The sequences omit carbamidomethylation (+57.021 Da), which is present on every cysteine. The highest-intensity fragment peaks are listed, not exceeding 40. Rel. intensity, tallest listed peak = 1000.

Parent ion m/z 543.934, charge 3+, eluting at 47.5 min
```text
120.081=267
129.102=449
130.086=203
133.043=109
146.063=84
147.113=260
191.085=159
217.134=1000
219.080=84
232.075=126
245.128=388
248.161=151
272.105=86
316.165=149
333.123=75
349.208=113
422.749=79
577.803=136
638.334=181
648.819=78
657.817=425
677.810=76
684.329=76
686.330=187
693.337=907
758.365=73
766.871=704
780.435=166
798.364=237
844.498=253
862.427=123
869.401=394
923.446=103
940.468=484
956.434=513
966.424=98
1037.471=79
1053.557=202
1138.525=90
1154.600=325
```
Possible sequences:
#1 PFACTICGRAFTTK	99%
Chemical formula: C71H112N20O20S2
Monoisotopic mass: 1628.7803 Da
From protein: Sal-like protein 1 (SALL1, Q9NSC2)
Residues: 1161-1174
Residues whose order the peaks leave open: G8-F11
Fragment ions:
mz,ion
217.134,a2
693.337,y12++
766.871,y13++
940.468,y8
129.102,y1-H2O
657.817,y11++
245.128,b2
1154.600,y10
120.081,immonium F
147.113,y1
130.086,y1-NH3
1053.557,y9
780.435,y7
248.161,y2
316.165,b3
577.803,y10++
232.075,int AC
349.208,y3
133.043,immonium C(cam)
923.446,y8-NH3
648.819,y11-H2O++
684.329,y12-H2O++
333.123,int ACT
758.365,y13-NH3++

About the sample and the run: Species sampled: Homo sapiens. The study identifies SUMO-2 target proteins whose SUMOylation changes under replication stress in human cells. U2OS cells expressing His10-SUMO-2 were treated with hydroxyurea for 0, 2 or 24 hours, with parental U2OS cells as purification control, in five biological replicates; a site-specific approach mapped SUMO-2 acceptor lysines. Conditions of this sample: strain: U2OS; treatment: untreated; time: 0 h; extract: His10-SUMO-2 conjugate purification (denaturing). Peptides were generated by digestion with trypsin. Acquired with HCD fragmentation.